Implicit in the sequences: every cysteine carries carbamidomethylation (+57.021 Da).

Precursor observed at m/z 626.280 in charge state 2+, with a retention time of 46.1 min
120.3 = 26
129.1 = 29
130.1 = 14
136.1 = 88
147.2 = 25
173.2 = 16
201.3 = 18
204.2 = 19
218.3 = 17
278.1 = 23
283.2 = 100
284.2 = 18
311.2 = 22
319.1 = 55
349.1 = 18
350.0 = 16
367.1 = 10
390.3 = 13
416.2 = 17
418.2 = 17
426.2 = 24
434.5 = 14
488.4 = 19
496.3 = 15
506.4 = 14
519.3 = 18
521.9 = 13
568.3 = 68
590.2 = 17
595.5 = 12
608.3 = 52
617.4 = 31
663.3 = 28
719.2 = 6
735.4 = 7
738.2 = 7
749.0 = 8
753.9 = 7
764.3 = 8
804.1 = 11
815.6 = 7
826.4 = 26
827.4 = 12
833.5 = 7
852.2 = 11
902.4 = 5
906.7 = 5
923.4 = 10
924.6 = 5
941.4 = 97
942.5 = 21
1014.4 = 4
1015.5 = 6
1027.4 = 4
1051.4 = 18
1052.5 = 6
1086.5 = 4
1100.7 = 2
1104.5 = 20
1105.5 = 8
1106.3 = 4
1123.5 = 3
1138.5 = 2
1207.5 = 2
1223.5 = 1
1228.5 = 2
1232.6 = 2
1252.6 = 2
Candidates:
1. FYDYGSTVN(deam)GK (prob. 0.99)
Share of listed intensity explained: 53%; Bond coverage: 9 of 10; Source protein: Pregnancy zone protein isoform X5 (a2m3a, A0A8M6YXV1); Location: 375-385; Precursor neutral mass: 1250.545 Da
Identified fragments:
129.1 → y1-18
136.1 → imm(Y)
147.2 → y1
204.2 → y2
283.2 → a2
311.2 → b2
319.1 → y3
418.2 → y4
426.2 → b3
519.3 → y5
617.4 → prec-18^2+
663.3 → y7
826.4 → y8
827.4 → y8 M+1
923.4 → y9-18
924.6 → y9-18 M+1
941.4 → y9
942.5 → y9 M+1
1086.5 → y10-18
1104.5 → y10

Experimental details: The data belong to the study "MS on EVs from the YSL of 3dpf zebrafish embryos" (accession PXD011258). Material from Danio rerio was analysed. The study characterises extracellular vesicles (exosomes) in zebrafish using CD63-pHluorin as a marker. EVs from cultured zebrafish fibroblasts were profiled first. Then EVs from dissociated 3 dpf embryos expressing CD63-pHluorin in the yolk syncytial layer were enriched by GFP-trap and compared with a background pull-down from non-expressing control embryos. Recorded for this sample: material: extracellular vesicles. Proteolytic enzyme: trypsin. Instrument = LTQ Orbitrap; fragmentation = HCD. Fragment tolerance: 0.5 m/z.